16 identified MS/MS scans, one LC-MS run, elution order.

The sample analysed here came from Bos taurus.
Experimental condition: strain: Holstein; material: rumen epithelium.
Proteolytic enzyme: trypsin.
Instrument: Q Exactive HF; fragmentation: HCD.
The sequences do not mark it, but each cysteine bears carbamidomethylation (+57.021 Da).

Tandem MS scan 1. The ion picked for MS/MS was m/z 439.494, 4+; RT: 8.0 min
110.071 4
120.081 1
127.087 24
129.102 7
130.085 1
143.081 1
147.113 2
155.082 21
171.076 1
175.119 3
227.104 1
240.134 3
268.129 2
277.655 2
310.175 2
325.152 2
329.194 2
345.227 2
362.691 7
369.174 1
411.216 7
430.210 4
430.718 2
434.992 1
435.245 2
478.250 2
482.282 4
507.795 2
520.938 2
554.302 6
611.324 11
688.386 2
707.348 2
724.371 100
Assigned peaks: 147.113 = y1 +K | 478.250 = y4 +TTE | 688.386 = y6 +PL | 507.795 = y9++ +PTK | 129.102 = y1-H2O | 130.085 = y1-NH3 | 240.134 = b2-H2O | 369.174 = b3-H2O | 434.992 = prec-H2O++++ | 435.245 = prec-NH3++++
Proposed sequence: EKEPEKPTKPLTTEK
How sure: 0.90
Chemical formula: C77H131N19O27
Calculated mass: 1753.9462 Da
Protein's organism: Bos taurus
Precursor neutral mass: 1753.947 Da
Stretches of unproven order: E1-K6, P7-K9, P10-L11, T12-E14

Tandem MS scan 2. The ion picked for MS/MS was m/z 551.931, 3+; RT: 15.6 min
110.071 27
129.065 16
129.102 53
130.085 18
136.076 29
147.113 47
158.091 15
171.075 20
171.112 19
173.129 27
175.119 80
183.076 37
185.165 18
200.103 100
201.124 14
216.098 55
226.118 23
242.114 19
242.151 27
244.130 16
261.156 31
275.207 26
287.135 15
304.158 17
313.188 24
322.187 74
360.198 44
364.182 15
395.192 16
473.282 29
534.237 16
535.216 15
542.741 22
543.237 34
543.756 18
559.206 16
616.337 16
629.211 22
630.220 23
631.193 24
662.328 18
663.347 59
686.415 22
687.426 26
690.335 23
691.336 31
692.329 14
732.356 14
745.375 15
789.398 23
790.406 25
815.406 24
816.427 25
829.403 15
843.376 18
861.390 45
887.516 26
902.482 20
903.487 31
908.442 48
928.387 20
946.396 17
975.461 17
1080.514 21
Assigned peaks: 147.113 = y1 +K | 275.207 = y2 +K | 662.328 = y5 +EEE | 829.403 = b7 | 129.102 = y1-H2O | 130.085 = y1-NH3 | 201.124 = a2 | 136.076 = imm(Y)
Proposed sequence: LDKDLDEYEEEKK
How sure: 0.90
Chemical formula: C71H112N16O29
Calculated mass: 1652.7781 Da
Protein's organism: Bos taurus
Precursor neutral mass: 1652.771 Da
Stretches of unproven order: L1-E7

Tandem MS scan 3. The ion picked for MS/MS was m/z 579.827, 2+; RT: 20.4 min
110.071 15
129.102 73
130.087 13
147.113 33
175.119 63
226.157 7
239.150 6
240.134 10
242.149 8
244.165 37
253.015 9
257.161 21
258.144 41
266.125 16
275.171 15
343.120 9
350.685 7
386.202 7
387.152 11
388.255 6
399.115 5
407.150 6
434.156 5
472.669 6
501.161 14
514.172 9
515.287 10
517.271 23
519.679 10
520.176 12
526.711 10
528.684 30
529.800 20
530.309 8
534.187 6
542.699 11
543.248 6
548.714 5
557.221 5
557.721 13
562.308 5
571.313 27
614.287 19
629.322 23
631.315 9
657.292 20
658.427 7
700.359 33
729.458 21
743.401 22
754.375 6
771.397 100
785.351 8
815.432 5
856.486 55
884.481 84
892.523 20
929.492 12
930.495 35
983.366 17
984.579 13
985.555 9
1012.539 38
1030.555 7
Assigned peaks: 147.113 = y1 +K | 275.171 = y2 +Q | 388.255 = y3 +L | 629.322 = b5 | 700.359 = b6 +A | 350.685 = b6++ | 771.397 = b7 +A | 386.202 = b7++ | 884.481 = b8 +L | 1012.539 = b9 +Q | 129.102 = y1-H2O | 130.087 = y1-NH3 | 257.161 = y2-H2O | 258.144 = y2-NH3 | 754.375 = b7-NH3 | 743.401 = a7 | 856.486 = a8 | 571.313 = prec-NH3++
Proposed sequence: RTELEAALQK
How sure: 0.99
Chemical formula: C49H87N15O17
Calculated mass: 1157.6404 Da
Protein's organism: Bos taurus
Precursor neutral mass: 1157.639 Da
Stretches of unproven order: R1-E5

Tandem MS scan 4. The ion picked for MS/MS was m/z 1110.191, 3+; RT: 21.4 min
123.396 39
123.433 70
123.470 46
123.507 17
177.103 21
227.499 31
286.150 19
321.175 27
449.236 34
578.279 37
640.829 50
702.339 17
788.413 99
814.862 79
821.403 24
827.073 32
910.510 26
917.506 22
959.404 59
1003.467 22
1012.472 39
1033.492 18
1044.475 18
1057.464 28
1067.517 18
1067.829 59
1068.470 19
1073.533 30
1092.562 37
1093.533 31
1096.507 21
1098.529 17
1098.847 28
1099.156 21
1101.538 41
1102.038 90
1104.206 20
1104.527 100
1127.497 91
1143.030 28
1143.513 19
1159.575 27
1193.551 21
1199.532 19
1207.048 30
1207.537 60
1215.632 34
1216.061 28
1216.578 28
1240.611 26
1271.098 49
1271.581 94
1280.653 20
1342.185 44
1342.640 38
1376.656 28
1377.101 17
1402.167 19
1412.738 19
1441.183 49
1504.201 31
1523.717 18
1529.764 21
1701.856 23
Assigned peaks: 321.175 = y3 +SSK | 449.236 = y4 +Q | 578.279 = y5 +E | 788.413 = y7 +PI | 1101.538 = y19++ | 1216.578 = y21++ +DD | 286.150 = b2 +RE | 1012.472 = b9 | 1127.497 = b10 +D | 814.862 = b14++ | 959.404 = b16++ +CE | 1057.464 = b18++ +PV | 1207.048 = b21++ +GLE | 1271.098 = b22++ +K | 1207.537 = y21-H2O++ | 1104.206 = prec-H2O+++ | 1104.527 = prec-NH3+++ | 1102.038 = y19++ 13C
Proposed sequence: REPVEQTGDDERTDCEPVGLEKPIEQSSK
How sure: 0.90
Chemical formula: C136H222N40O55S
Calculated mass: 3327.5525 Da
Precursor neutral mass: 3327.551 Da
Stretches of unproven order: R1-E2, P3-G8, E11-D14, C15-E16, P17-V18, G19-E21, P23-I24, S27-K29

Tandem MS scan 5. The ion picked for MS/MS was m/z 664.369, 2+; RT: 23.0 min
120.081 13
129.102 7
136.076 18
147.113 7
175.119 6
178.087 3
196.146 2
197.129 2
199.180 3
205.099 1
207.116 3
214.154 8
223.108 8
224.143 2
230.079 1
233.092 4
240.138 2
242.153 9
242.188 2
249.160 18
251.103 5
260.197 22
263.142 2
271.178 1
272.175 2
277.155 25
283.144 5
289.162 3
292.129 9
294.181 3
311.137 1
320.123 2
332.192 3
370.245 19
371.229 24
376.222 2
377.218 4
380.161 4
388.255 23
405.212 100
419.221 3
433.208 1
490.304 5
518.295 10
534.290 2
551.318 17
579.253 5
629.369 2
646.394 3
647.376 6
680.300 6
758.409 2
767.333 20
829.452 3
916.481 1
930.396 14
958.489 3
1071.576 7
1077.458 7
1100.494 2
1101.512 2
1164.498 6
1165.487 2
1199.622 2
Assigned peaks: 175.119 = y1 +R | 289.162 = y3 +GG | 758.409 = y7 | 829.452 = y8 +A | 958.489 = y9 +E | 1071.576 = y10 +L | 1199.622 = y11 +Q | 370.245 = b3 +KQL | 240.138 = b2-NH3
Proposed sequence: KQLEALQLDGGR
How sure: 0.90
Chemical formula: C56H98N18O19
Calculated mass: 1326.7256 Da
Protein's organism: Bos taurus
Precursor neutral mass: 1326.723 Da
Stretches of unproven order: L6-D9
Probably mixed in: YSFYSTCSGQK, charge 2, m/z 664.28; its peaks: 147.113 = y1 | 251.103 = b2 | 332.192 = y3 | 419.221 = y4 | 579.253 = y5 | 680.300 = y6 | 767.333 = y7 | 930.396 = y8 | 1077.458 = y9 | 1164.498 = y10

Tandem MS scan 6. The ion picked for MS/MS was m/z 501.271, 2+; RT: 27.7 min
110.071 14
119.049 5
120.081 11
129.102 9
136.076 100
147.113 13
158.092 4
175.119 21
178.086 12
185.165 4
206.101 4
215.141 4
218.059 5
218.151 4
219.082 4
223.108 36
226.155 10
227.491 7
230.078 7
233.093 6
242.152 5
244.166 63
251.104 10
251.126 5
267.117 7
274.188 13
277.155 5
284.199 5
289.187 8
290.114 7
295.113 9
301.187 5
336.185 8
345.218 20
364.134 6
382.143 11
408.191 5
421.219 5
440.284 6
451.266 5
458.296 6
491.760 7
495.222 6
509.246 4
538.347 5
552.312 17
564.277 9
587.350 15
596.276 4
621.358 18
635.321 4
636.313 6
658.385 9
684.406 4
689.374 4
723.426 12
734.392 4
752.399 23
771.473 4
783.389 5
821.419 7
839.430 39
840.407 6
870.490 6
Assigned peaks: 175.119 = y1 +R | 538.347 = y4 +LIH | 723.426 = y6 +NA | 870.490 = y7 +F | 158.092 = y1-NH3 | 110.071 = imm(H) | 120.081 = imm(F)
Proposed sequence: MFNALIHR
How sure: 0.90
Chemical formula: C45H72N14O10S
Calculated mass: 1000.5277 Da
Protein's organism: Bos taurus
Precursor neutral mass: 1000.527 Da
Stretches of unproven order: N3-A4, L5-H7

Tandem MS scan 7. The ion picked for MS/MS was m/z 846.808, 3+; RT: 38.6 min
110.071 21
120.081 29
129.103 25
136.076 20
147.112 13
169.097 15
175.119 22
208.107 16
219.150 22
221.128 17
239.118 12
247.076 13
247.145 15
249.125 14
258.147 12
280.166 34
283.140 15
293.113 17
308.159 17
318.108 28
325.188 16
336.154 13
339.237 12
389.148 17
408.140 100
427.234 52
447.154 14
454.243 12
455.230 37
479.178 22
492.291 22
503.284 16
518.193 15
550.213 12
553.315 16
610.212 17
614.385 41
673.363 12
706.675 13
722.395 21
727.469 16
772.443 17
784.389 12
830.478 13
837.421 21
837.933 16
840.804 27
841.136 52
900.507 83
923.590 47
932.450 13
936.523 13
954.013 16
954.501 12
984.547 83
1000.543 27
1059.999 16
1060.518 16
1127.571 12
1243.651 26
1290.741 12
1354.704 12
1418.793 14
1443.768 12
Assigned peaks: 147.112 = y1 +K | 614.385 = y5 | 727.469 = y6 +L | 923.590 = y8 +PV | 1290.741 = y11 +ETH | 1418.793 = y12 +Q | 900.507 = y16++ | 984.547 = y18++ +PA | 325.188 = b3 +QPV | 129.103 = y1-H2O | 258.147 = y2-H2O | 208.107 = b2-H2O | 308.159 = b3-NH3 | 454.243 = b4-H2O | 455.230 = b4-NH3 | 553.315 = b5-H2O | 722.395 = b7-NH3 | 954.013 = b18-H2O++ | 954.501 = b18-NH3++ | 840.804 = prec-H2O+++ | 841.136 = prec-NH3+++ | 169.097 = internal PA | 219.150 = internal VF-CO | 247.145 = internal VF | 283.140 = internal PGQ | 339.237 = internal PLK | 110.071 = imm(H) | 120.081 = imm(F)
Proposed sequence: QPVFVPAPGQVQETHPVLPLKEK
How sure: 0.90
Chemical formula: C118H188N30O32
Calculated mass: 2537.4006 Da
Protein's organism: Bos taurus
Precursor neutral mass: 2537.402 Da
Stretches of unproven order: Q1-V3, F4-V5, P6-A7, P8-V11, E13-H15, P16-V17, P19-E22

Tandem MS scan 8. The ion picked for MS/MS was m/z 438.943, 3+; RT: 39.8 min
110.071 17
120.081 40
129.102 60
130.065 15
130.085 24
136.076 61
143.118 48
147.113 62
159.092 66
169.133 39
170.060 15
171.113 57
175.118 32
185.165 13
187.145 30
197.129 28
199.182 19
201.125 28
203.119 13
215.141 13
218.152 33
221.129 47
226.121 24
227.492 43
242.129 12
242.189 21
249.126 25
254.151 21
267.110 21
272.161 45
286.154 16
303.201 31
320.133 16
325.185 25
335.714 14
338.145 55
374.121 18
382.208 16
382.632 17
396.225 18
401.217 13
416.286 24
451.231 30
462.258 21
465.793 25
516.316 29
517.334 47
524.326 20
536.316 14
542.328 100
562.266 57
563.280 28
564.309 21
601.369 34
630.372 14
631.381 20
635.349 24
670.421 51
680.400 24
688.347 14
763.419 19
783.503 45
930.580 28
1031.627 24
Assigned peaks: 147.113 = y1 +K | 218.152 = y2 +A | 542.328 = y5 +PQV | 670.421 = y6 +K | 335.714 = y6++ | 783.503 = y7 +L | 930.580 = y8 +F | 465.793 = y8++ | 1031.627 = y9 +T | 516.316 = y9++ | 601.369 = y11++ +GL | 171.113 = b2 +LG | 129.102 = y1-H2O | 130.085 = y1-NH3 | 201.125 = y2-NH3 | 143.118 = a2 | 254.151 = internal GLT-H2O | 272.161 = internal GLT | 325.185 = internal PQV | 396.225 = internal PQVA | 120.081 = imm(F)
Proposed sequence: LGLTFLKPQVAK
How sure: 0.99
Chemical formula: C63H107N15O15
Calculated mass: 1313.8071 Da
Protein's organism: Bos taurus
Precursor neutral mass: 1313.807 Da
Stretches of unproven order: P8-V10

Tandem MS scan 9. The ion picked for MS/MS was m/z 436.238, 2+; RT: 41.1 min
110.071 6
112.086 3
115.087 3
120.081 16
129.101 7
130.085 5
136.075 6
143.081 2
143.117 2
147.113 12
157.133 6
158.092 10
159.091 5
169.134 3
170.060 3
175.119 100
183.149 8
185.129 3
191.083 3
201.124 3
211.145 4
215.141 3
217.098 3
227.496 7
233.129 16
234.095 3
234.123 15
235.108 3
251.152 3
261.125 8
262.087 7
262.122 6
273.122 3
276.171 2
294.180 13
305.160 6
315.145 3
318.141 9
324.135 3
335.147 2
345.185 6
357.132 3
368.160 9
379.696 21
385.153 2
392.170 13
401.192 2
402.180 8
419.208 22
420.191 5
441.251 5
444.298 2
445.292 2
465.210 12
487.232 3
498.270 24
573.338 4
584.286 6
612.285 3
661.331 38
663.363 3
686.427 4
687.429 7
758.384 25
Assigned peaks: 147.113 = y1 +K | 294.180 = y2 +F | 441.251 = y3 +F | 498.270 = y4 +G | 661.331 = y5 +Y | 758.384 = y6 +P | 379.696 = y6++ | 211.145 = b2 +IP | 129.101 = y1-H2O | 130.085 = y1-NH3 | 276.171 = y2-H2O | 183.149 = a2 | 368.160 = internal YGF | 465.210 = internal PYGF | 120.081 = imm(F) | 136.075 = imm(Y)
Proposed sequence: IPYGFFK
How sure: 0.99
Chemical formula: C46H62N8O9
Calculated mass: 870.4640 Da
Protein's organism: Bos taurus
Precursor neutral mass: 870.461 Da
Stretches of unproven order: none

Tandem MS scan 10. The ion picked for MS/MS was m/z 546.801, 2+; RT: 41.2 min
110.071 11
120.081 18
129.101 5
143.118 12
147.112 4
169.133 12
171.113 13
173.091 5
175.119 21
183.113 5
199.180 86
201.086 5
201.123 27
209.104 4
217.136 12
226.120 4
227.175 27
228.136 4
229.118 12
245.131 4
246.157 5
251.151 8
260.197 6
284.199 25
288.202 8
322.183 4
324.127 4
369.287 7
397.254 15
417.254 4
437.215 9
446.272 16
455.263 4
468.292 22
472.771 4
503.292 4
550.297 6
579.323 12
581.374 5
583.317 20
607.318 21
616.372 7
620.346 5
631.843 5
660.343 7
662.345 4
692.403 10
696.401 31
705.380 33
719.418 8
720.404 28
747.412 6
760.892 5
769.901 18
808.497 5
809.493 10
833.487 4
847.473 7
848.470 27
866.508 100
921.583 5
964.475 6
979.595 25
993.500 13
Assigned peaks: 175.119 = y1 +R | 288.202 = y2 +I | 503.292 = y4 +QS | 616.372 = y5 +L | 747.412 = y6 +M | 848.470 = y7 +T | 245.131 = b2 +LM | 217.136 = a2
Proposed sequence: LMTMLQSIR
How sure: 0.90
Chemical formula: C46H85N13O13S2
Calculated mass: 1091.5831 Da
Precursor neutral mass: 1091.587 Da
Stretches of unproven order: L1-M2, Q6-S7
Probably mixed in: ILGLLDAHLK, charge 2, m/z 546.84; its peaks: 147.112 = y1 | 227.175 = b2 | 260.197 = y2 | 397.254 = y3 | 468.292 = y4 | 583.317 = y5 | 696.401 = y6 | 833.487 = b8 | 866.508 = y8 | 979.595 = y9

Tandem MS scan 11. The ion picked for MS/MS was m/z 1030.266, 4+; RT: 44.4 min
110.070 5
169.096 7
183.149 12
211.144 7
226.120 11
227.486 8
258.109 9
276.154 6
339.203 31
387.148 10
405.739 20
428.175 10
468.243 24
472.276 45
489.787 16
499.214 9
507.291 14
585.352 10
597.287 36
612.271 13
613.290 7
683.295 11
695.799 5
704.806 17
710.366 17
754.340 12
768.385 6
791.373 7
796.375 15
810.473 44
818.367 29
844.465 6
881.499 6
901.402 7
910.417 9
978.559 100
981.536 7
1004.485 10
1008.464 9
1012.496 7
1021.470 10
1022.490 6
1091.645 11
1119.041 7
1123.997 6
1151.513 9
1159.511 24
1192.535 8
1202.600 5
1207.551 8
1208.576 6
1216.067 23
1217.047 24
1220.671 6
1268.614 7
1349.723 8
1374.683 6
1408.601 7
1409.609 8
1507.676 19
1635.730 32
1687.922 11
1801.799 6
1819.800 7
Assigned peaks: 276.154 = y2 +EK | 472.276 = y4 +PV | 585.352 = y5 +L | 810.473 = y7 +PQ | 405.739 = y7++ | 881.499 = y8 +A | 978.559 = y9 +P | 489.787 = y9++ | 1091.645 = y10 +L | 1220.671 = y11 +E | 1349.723 = y12 +E | 1687.922 = y15 +PLQ | 844.465 = y15++ | 791.373 = b7 | 1192.535 = b11 | 1408.601 = b13 +SE | 704.806 = b13++ | 1507.676 = b14 +V | 754.340 = b14++ | 1635.730 = b15 +Q | 818.367 = b15++ | 1819.800 = b17 +PS | 910.417 = b17++ | 1123.997 = b21++ | 1159.511 = b22++ +A | 1216.067 = b23++ +I | 695.799 = b13-H2O++ | 1801.799 = b17-H2O | 901.402 = b17-H2O++ | 1207.551 = b23-NH3++ | 169.096 = internal PA | 183.149 = internal IP-CO | 211.144 = internal IP | 226.120 = internal QP | 258.109 = internal QE | 339.203 = internal PLQ | 387.148 = internal QEE | 428.175 = internal PSQD | 468.243 = internal PLQE | 499.214 = internal PSQDA | 507.291 = internal PAPQL | 597.287 = internal PLQEE | 710.366 = internal PLQEEL | 110.070 = imm(H) | 1409.609 = b13 13C
Proposed sequence: TSQHSLHSEGQSEVQPSPSQDAIPLQEELPAPQLPVEK
How sure: 0.90
Chemical formula: C177H281N49O64
Calculated mass: 4117.0240 Da
Protein's organism: Bos taurus
Precursor neutral mass: 4117.035 Da
Stretches of unproven order: T1-H7, S8-Q11, S12-E13, P16-S17, P18-D21, P24-Q26, P32-Q33, P35-V36, E37-K38

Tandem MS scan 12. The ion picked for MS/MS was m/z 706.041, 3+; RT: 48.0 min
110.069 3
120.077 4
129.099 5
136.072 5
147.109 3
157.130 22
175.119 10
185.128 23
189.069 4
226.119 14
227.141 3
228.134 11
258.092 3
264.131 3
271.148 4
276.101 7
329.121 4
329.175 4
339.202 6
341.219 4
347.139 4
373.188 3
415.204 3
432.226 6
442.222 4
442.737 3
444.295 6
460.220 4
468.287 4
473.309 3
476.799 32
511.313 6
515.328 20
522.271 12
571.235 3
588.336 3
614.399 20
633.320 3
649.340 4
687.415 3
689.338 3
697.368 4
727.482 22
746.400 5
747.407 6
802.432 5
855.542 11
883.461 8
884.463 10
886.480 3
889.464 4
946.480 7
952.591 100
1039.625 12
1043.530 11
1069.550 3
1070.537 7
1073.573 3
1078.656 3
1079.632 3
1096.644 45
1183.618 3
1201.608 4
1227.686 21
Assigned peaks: 473.309 = y4 | 588.336 = y5 +D | 687.415 = y6 +V | 889.464 = y8 +SD | 946.480 = y9 +G | 1043.530 = y10 +P | 522.271 = y10++ | 1201.608 = y12 +SA | 802.432 = b7 | 1073.573 = b10 +ISA | 1183.618 = y12-H2O | 649.340 = b13-NH3++
Proposed sequence: MKLPQFGISAPGSDVDINVK
How sure: 0.90
Chemical formula: C94H154N24O29S
Calculated mass: 2115.1034 Da
Protein's organism: Bos taurus
Precursor neutral mass: 2115.101 Da
Stretches of unproven order: M1-G7, S9-A10, S13-D14, I17-K20
Probably mixed in: ALMGSPQLVAAVVR, charge 2, m/z 706.41; its peaks: 175.119 = y1 | 185.128 = b2 | 373.188 = b4 | 444.295 = y4 | 460.220 = b5 | 515.328 = y5 | 614.399 = y6 | 727.482 = y7 | 855.542 = y8 | 952.591 = y9 | 1039.625 = y10 | 1096.644 = y11 | 1227.686 = y12

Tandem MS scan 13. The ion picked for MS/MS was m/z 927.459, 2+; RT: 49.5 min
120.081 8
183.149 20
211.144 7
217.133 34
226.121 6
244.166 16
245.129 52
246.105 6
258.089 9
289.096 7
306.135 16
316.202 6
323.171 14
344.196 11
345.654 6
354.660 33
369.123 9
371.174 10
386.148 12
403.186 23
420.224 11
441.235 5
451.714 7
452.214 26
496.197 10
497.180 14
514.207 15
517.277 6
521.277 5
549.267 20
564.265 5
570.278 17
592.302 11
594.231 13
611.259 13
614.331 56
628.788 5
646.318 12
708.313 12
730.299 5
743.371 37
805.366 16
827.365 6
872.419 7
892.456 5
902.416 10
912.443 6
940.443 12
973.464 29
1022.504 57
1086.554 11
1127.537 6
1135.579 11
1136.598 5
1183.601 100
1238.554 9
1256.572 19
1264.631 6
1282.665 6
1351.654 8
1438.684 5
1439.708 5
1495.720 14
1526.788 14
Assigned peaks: 521.277 = y5 | 1022.504 = y10 | 1135.579 = y11 +L | 1264.631 = y12 +E | 1351.654 = y13 +S | 1438.684 = y14 +S | 1495.720 = y15 +G | 246.105 = b3 +SGT | 120.081 = imm(F)
Proposed sequence: SGTIGSSELPGAFEAAGFR
How sure: 0.90
Chemical formula: C81H124N22O28
Calculated mass: 1852.8955 Da
Precursor neutral mass: 1852.903 Da
Stretches of unproven order: S1-T3, P10-E14, A15-R19

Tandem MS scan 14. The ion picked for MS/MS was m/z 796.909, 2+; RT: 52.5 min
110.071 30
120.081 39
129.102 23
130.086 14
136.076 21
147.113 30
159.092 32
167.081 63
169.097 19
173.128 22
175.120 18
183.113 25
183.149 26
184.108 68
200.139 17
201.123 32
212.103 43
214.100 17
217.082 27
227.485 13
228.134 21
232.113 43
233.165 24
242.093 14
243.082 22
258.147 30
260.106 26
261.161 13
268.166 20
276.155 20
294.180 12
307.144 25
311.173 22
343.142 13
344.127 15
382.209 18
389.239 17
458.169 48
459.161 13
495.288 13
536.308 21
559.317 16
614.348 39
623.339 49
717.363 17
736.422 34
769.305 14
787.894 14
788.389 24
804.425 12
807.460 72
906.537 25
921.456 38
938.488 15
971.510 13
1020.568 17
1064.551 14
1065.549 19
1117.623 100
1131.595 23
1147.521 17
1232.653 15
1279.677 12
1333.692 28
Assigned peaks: 147.113 = y1 +K | 276.155 = y2 +E | 389.239 = y3 +L | 536.308 = y4 +F | 623.339 = y5 +S | 736.422 = y6 +L | 807.460 = y7 +A | 906.537 = y8 +V | 1020.568 = y9 +N | 1117.623 = y10 +P | 559.317 = y10++ | 1232.653 = y11 +D | 1333.692 = y12 +T | 260.106 = b2 +QM | 129.102 = y1-H2O | 130.086 = y1-NH3 | 258.147 = y2-H2O | 242.093 = b2-H2O | 243.082 = b2-NH3 | 343.142 = b3-H2O | 344.127 = b3-NH3 | 458.169 = b4-H2O | 232.113 = a2 | 787.894 = prec-H2O++ | 788.389 = prec-NH3++ | 173.128 = internal LS-CO | 183.113 = internal LS-H2O | 184.108 = internal PN-CO | 201.123 = internal LS | 212.103 = internal PN | 217.082 = internal TD | 233.165 = internal FL-CO | 261.161 = internal FL | 311.173 = internal PNV | 382.209 = internal PNVA | 120.081 = imm(F)
Proposed sequence: QMTDPNVALSFLEK
How sure: 0.90
Chemical formula: C70H113N17O23S
Calculated mass: 1591.7916 Da
Protein's organism: Bos taurus
Precursor neutral mass: 1591.803 Da
Stretches of unproven order: Q1-M2

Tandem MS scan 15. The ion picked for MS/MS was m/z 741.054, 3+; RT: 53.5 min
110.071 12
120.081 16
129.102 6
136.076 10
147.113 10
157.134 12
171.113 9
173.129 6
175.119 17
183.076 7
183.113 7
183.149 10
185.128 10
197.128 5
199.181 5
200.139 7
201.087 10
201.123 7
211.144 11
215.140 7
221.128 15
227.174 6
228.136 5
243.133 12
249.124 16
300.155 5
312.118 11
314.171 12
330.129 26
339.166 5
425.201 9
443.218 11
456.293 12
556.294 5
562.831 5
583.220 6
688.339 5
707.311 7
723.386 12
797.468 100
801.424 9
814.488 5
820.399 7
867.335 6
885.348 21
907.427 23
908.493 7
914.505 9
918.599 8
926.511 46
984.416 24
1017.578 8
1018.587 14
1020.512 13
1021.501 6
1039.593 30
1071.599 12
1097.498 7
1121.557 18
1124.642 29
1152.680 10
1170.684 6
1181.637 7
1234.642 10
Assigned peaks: 147.113 = y1 +K | 688.339 = y5 | 801.424 = y6 +L | 914.505 = y7 +L | 1124.642 = y9 +PL | 583.220 = b5 | 885.348 = b8 +TSN | 984.416 = b9 +V | 1097.498 = b10 +L | 129.102 = y1-H2O | 867.335 = b8-H2O | 110.071 = imm(H) | 120.081 = imm(F)
Proposed sequence: ACDHVTSNVLPLLLEQFHK
How sure: 0.90
Chemical formula: C99H157N27O29S
Calculated mass: 2220.1361 Da
Protein's organism: Bos taurus
Precursor neutral mass: 2220.140 Da
Stretches of unproven order: A1-V5, T6-N8, P11-L12, E15-H18

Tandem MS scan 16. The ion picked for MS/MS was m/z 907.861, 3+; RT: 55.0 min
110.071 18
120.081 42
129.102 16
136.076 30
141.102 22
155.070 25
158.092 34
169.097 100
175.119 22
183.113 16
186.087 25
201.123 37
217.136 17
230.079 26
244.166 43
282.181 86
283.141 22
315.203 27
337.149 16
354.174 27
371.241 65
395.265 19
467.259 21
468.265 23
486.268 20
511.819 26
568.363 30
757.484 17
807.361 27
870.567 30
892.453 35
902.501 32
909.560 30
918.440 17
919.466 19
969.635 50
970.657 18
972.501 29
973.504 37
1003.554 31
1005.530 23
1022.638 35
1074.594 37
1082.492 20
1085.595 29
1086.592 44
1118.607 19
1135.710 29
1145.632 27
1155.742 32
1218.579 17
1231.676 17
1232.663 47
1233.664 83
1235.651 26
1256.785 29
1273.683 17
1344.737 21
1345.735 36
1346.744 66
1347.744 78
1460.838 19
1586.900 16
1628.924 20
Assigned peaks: 175.119 = y1 +R | 371.241 = y3 +PV | 486.268 = y4 +D | 902.501 = y8 | 1003.554 = y9 +T | 1074.594 = y10 +A | 1145.632 = y11 +A | 1273.683 = y12 +Q | 1344.737 = y13 +A | 909.560 = b9 | 1022.638 = b10 +L | 511.819 = b10++ | 1135.710 = b11 +L | 568.363 = b11++ | 158.092 = y1-NH3 | 468.265 = y4-H2O | 120.081 = imm(F)
Proposed sequence: GLLRPSTAILLLEAQAATGFLVDPVR
How sure: 0.90
Chemical formula: C124H209N33O35
Calculated mass: 2720.5589 Da
Protein's organism: Bos taurus
Precursor neutral mass: 2720.561 Da
Stretches of unproven order: G1-I9, L12-E13, G19-V22, P24-V25